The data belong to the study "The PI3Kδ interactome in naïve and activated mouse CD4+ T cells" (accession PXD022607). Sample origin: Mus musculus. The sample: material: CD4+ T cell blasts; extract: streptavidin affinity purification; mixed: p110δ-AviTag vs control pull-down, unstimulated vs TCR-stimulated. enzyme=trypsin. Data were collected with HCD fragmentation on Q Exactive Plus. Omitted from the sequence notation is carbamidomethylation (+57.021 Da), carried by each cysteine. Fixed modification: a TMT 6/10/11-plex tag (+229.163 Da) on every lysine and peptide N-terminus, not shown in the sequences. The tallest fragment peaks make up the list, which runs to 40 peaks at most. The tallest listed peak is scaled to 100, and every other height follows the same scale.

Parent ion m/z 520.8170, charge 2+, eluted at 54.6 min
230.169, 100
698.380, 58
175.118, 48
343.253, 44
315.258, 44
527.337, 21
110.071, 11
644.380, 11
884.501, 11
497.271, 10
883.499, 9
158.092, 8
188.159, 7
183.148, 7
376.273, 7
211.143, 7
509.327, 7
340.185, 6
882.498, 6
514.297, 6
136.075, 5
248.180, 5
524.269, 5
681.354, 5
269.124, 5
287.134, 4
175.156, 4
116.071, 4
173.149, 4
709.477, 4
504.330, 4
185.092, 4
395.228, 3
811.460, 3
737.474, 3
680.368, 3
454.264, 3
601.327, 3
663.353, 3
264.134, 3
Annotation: 175.118 = y1+ | 514.297 = y4+ | 601.327 = y5+ | 698.380 = y6+ | 343.253 = b1+ | 527.337 = b3+ | 737.474 = b5+ | 158.092 = y1-NH3+ | 287.134 = y2-NH3+ | 497.271 = y4-NH3+ | 680.368 = y6-H2O+ | 681.354 = y6-NH3+ | 509.327 = b3-H2O+ | 315.258 = a1+ | 709.477 = a5+ | 183.148 = internal PL-CO | 185.092 = internal PS | 211.143 = internal PL | 340.185 = internal PLE | 395.228 = internal PSPL | 524.269 = internal PSPLE | 230.169 = cleaved tag
Candidate: IPSPLER - 0.95
Mods: only the fixed ones | Calculated mass: 1039.6229 Da | Error: -3.3 ppm | Order not shown by the fragments: P4-L5